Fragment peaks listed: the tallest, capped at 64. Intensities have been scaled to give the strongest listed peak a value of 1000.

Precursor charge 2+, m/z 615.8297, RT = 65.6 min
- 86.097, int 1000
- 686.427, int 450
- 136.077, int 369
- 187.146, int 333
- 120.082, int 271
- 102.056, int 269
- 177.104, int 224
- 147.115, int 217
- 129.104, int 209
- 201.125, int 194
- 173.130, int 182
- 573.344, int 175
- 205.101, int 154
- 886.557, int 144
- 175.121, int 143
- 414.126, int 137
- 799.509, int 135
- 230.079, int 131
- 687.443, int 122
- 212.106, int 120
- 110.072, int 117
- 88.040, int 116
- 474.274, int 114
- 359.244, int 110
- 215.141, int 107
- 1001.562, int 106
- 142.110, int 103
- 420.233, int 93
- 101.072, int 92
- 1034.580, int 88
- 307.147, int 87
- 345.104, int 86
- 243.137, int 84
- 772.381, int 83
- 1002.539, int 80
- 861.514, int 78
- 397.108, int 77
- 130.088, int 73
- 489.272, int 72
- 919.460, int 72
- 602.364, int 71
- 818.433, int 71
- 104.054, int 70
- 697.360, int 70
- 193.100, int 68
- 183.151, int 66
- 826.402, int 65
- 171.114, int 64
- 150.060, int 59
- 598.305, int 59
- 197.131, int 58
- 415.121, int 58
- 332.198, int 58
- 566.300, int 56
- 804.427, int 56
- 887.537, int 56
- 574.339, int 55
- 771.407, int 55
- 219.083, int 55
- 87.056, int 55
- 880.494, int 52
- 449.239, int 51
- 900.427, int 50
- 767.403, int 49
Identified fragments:
- 175.121: y1
- 359.244: y3
- 474.274: y4
- 573.344: y5
- 686.427: y6
- 799.509: y7
- 886.557: y8
- 1001.562: y9
- 230.079: b2
- 345.104: b3
- 414.126: b4-H2O
- 415.121: b4-NH3
- 88.040: a1
- 86.097: Imm-L/I
- 87.056: Imm-N
Leading candidate: DNDSILVDAIR (confidence 99%)
Formula: C51H87N15O20
Mass error: +16.0 ppm
Intensity explained: 36%
Bond coverage: 8 of 10
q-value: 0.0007
Source protein: CCR4-NOT transcription complex subunit 3 (CNOT3, O75175)
Location: 191-201
Observed mass: 1229.645 Da
Termini: one end was not made by the enzyme
Residues the ladder does not order: D1-N2, A9-I10

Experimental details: The biological material was derived from Homo sapiens. Sample details: strain: HK-2; material: cells. The protease here was trypsin. Run on Q Exactive, fragmented with HCD.